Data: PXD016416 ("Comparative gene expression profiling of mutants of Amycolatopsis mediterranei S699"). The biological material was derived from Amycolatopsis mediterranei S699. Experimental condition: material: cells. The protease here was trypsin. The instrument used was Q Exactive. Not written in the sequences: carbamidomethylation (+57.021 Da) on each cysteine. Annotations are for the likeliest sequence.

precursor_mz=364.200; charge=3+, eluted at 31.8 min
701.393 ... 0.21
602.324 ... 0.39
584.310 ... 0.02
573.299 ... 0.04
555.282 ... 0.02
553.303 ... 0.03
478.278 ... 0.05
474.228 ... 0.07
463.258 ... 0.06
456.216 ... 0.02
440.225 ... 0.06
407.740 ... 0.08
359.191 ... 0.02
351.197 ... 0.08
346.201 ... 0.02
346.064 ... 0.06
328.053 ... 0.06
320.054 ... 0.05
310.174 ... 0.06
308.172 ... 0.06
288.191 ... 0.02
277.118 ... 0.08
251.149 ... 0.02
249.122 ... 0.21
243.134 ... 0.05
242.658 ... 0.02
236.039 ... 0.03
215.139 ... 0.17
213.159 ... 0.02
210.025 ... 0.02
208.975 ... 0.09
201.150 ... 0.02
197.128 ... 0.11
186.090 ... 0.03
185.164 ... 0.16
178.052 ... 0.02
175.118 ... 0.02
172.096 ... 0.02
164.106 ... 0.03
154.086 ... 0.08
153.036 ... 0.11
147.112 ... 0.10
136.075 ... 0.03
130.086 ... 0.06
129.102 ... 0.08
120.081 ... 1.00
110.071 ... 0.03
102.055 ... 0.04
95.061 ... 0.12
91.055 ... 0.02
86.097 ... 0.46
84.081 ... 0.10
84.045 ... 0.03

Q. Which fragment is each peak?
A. immonium E-H2O 84.045; immonium K-NH3 84.081; immonium L/I 86.097; immonium E 102.055; immonium F 120.081; y(1)-H2O 129.102; y(1)-NH3 130.086; y(1) 147.112; internal-LV-CO 185.164; internal-LV 213.159; internal-EL-CO 215.139; internal-EL 243.134; a(2) 249.122; b(2) 277.118; y(6)(2+) 351.197; y(3) 359.191; y(7)(2+) 407.740; internal-SRPD 456.216; y(8)-H2O(2+) 463.258; y(5)-H2O 584.310; y(5) 602.324; y(6) 701.393

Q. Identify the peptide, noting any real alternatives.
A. FELVSRPDK (98%)